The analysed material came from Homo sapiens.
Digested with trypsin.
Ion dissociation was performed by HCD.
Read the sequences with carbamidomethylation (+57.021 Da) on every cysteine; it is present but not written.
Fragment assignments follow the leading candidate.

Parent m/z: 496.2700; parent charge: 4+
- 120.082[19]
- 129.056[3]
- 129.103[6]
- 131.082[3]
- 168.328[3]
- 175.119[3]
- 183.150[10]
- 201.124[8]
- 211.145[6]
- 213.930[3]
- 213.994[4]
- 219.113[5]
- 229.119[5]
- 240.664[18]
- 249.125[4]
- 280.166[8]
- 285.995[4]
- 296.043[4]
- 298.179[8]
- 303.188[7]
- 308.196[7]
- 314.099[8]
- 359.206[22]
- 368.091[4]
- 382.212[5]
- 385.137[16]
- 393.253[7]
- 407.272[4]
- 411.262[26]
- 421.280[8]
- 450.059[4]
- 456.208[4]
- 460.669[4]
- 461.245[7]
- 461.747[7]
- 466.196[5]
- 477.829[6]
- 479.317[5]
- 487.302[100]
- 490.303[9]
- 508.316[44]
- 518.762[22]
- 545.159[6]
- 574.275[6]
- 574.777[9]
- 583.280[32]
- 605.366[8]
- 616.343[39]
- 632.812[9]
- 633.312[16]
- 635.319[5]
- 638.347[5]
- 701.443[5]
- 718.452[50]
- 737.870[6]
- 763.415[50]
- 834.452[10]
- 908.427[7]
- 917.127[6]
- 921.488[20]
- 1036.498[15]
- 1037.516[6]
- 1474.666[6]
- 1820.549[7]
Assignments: 120.082 [Imm-F]; 129.103 [y1-H2O]; 183.150 [a2]; 201.124 [internal LS]; 211.145 [b2]; 219.113 [internal AF]; 229.119 [internal VE]; 280.166 [internal PLS-H2O]; 298.179 [internal PLS]; 308.196 [internal PPL]; 382.212 [y6^2]; 393.253 [b4-H2O]; 411.262 [b4]; 461.245 [y8^2]; 461.747 [y8^2 iso1]; 487.302 [y4]; 490.303 [b5-H2O]; 508.316 [b5]; 518.762 [y9^2]; 574.275 [y10-H2O^2]; 583.280 [y10^2]; 605.366 [b6]; 616.343 [y5]; 632.812 [y11^2]; 718.452 [b7]; 763.415 [y6]; 834.452 [y7]; 921.488 [y8]; 1036.498 [y9]
Ranking:
  LPLSPPLVEDSAFEPSRK, probability 0.90
PTMs: none; Error: -0.6 ppm; Backbone bonds with an ion: 12 of 17; Source protein: Molybdopterin synthase catalytic subunit (MOCS2, O96007); Measured neutral mass: 1981.051 Da; Residues the ladder does not order: L1-P2, L3-S4, P15-K18